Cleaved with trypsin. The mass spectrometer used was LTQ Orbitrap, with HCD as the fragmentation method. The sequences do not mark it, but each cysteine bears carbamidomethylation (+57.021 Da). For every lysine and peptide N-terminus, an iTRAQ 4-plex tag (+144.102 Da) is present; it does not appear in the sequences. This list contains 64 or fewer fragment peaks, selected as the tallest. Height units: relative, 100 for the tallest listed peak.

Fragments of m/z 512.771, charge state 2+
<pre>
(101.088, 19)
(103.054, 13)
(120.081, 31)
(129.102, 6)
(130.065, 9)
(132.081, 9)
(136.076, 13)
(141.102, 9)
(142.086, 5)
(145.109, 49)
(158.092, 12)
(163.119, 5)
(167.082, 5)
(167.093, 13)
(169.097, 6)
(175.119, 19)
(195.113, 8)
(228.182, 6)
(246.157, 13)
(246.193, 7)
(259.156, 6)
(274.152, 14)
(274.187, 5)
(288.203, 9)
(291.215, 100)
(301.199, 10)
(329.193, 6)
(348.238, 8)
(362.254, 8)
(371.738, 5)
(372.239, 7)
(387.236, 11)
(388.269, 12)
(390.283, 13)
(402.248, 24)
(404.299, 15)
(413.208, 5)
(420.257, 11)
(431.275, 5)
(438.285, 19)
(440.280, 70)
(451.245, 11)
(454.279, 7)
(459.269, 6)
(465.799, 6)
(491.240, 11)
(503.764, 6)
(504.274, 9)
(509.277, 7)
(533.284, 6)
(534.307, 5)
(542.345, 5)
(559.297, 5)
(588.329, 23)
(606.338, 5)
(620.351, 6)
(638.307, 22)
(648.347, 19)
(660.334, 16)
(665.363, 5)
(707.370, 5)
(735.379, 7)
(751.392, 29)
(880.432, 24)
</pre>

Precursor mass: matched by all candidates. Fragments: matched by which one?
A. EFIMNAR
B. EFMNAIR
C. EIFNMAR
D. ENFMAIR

Selected: C, EIFNMAR. Matched b and y fragment ions: 6 for A, 4 for B, 9 for C and 4 for D.

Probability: 0.99
Identified fragments: 175.119 (y(1)), 246.157 (y(2)), 491.240 (y(4)), 638.307 (y(5)), 751.392 (y(6)), 274.152 (b(1)), 387.236 (b(2)), 534.307 (b(3)), 648.347 (b(4)), 158.092 (y(1)-NH3), 620.351 (a(4)), 503.764 (prec-H2O²⁺), 120.081 (immonium F), 145.109 (tag ion)